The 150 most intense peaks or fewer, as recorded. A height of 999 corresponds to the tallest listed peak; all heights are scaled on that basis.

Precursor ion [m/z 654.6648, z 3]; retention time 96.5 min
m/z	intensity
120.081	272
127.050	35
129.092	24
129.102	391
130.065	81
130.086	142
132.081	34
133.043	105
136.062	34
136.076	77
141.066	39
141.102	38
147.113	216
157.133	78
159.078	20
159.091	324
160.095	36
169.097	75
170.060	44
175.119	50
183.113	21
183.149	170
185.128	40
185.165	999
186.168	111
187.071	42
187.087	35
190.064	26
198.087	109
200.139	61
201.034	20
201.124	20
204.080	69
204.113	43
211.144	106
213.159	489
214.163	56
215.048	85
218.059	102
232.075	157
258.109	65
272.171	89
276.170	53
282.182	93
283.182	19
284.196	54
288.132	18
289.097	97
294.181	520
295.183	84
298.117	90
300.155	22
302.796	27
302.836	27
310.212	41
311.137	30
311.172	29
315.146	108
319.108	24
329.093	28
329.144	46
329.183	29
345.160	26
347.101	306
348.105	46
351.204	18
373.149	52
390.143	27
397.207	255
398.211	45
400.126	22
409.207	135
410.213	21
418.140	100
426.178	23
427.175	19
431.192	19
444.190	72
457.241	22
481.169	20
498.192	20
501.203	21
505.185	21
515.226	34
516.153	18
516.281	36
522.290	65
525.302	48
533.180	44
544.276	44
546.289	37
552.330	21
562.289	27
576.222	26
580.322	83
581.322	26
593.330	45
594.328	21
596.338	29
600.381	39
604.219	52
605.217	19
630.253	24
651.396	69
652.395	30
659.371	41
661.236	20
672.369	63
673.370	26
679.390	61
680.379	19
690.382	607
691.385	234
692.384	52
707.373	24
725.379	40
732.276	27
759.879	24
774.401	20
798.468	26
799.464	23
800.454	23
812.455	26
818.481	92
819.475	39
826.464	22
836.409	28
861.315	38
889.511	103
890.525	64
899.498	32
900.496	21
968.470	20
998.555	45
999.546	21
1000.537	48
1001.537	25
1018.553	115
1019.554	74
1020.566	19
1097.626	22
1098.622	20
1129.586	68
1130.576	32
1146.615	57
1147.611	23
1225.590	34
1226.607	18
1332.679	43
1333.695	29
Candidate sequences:
  VLAC[Carbamidomethyl]GEWQEAKPALDFK	secure, 99%
Modifications: carbamidomethylation on C4
Elemental formula: C89H136N22O26S
Calculated monoisotopic mass: 1960.9717 Da
Explained intensity: 73%
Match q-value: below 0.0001
Source protein: Bifunctional purine biosynthesis protein PurH (purH, B4EYT2)
Location: 364-380
Organism: Proteus mirabilis
Stretches of unproven order: V1-L2, G5-E6
Labelled peaks:
147.113,y1
294.181,y2
409.207,y3
522.290,y4
593.330,y5
690.382,y6
818.481,y7
889.511,y8
1018.553,y9
1146.615,y10
1332.679,y11
759.879,y13++
213.159,b2
284.196,b3
129.102,y1-H2O
130.086,y1-NH3
276.170,y2-H2O
672.369,y6-H2O
1000.537,y9-H2O
1129.586,y10-NH3
185.165,a2
141.102,int(PA-CO)
157.133,int(LA-CO)
159.078,int(GE-CO)
169.097,int(PA)
185.128,int(LA)
187.071,int(GE)
190.064,int(C[Carbamidomethyl]G-CO)
200.139,int(AK)
204.080,int(AC[Carbamidomethyl]-CO)
218.059,int(C[Carbamidomethyl]G)
232.075,int(AC[Carbamidomethyl])
258.109,int(QE)
282.182,int(PAL)
289.097,int(AC[Carbamidomethyl]G)
300.155,int(ALD)
311.137,int(QEA-H2O)
311.172,int(EAK-H2O)
315.146,int(WQ)
329.093,int(C[Carbamidomethyl]GE-H2O)
329.144,int(QEA)
329.183,int(EAK)
345.160,int(LAC[Carbamidomethyl])
347.101,int(C[Carbamidomethyl]GE)
373.149,int(GEW)
397.207,int(PALD)
418.140,int(AC[Carbamidomethyl]GE)
426.178,int(EWQ-H2O)
444.190,int(EWQ)
457.241,int(QEAK)
515.226,int(WQEA)
533.180,int(C[Carbamidomethyl]GEW)
544.276,int(PALDF)
120.081,F immonium
133.043,C(cam) immonium
159.091,W immonium
160.095,W immonium isotope
186.168,a2 isotope
214.163,b2 isotope
283.182,int(PAL) isotope
295.183,y2 isotope
348.105,int(C[Carbamidomethyl]GE) isotope
398.211,int(PALD) isotope
410.213,y3 isotope
594.328,y5 isotope
673.370,y6-H2O isotope
691.385,y6 isotope
692.384,y6 2nd isotope
1001.537,y9-H2O isotope
1019.554,y9 isotope
1147.611,y10 isotope

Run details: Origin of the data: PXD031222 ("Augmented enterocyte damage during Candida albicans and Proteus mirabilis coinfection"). The study's record names Candida albicans and Proteus mirabilis HI4320. Sample details: strain: HI4320; medium: KBM cell culture medium; treatment: none (unconditioned medium); time: 5 h. Digest: trypsin. Spectra from Q Exactive HF.